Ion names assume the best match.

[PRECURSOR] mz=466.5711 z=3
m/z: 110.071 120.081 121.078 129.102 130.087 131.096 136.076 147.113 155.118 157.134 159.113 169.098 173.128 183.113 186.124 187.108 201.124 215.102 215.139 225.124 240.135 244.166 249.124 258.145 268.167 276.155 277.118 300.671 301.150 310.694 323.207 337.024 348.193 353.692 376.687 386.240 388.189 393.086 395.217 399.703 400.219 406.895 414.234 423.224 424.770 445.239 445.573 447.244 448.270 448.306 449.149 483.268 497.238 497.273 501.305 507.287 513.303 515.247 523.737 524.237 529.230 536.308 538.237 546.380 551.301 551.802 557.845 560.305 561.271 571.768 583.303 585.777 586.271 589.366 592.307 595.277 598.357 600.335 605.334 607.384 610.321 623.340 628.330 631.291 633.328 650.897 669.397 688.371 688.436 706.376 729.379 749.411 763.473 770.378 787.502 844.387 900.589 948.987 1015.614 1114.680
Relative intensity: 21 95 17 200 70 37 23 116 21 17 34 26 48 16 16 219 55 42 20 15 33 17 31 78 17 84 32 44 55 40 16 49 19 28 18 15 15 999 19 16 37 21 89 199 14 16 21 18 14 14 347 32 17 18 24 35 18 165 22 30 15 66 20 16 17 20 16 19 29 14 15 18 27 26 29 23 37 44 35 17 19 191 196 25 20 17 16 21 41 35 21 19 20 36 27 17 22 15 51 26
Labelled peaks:
147.113: y1+ +K
276.155: y2+ +E
423.224: y3+ +F
536.308: y4+ +L
623.340: y5+ +S
770.378: y6+ +M(+15.99)
592.307: y10++
215.102: b2+ +DV
400.219: b4+ +KG
515.247: b5+ +D
628.330: b6+ +I
388.189: b7++ +M(+15.99)
129.102: y1-H2O+
130.087: y1-NH3+
258.145: y2-H2O+
605.334: y5-H2O+
706.376: y6-CH4SO+
376.687: y6-H2O++
560.305: y10-CH4SO++
583.303: y10-H2O++
633.328: y11-NH3++
497.238: b5-H2O+
249.124: b5-H2O++
610.321: b6-H2O+
844.387: b8-H2O+
187.108: a2+
600.335: a6+
445.239: precursor-CH4SO+++
301.150: internal KGD
348.193: internal SLF
414.234: internal KGDI
120.081: imm. F
445.573: precursor-CH4SO+++ isotope
Sequences that fit:
- DVKGDIM(+15.99)SLFEK | near certain
Mods: oxidation on M7; Formula: C61H100N14O21S; Calculated monoisotopic mass: 1396.6908 Da; Precursor mass error: +0.5 ppm; Explained intensity: 44%; Protein match: ADP-ribosylation factor GTPase-activating protein AGD5 (AGD5, Q9FL69); Residues: 311-322; Measured neutral mass: 1396.691 Da

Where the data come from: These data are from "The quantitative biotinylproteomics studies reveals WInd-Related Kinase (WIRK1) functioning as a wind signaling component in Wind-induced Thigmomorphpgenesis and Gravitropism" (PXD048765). The sample analysed here came from Arabidopsis thaliana. Recorded for this sample: material: aerial parts; treatment: wind 4 m/s for 5 min; genotype: MKK1-TurboID transgenic. Measured on Orbitrap Fusion Lumos.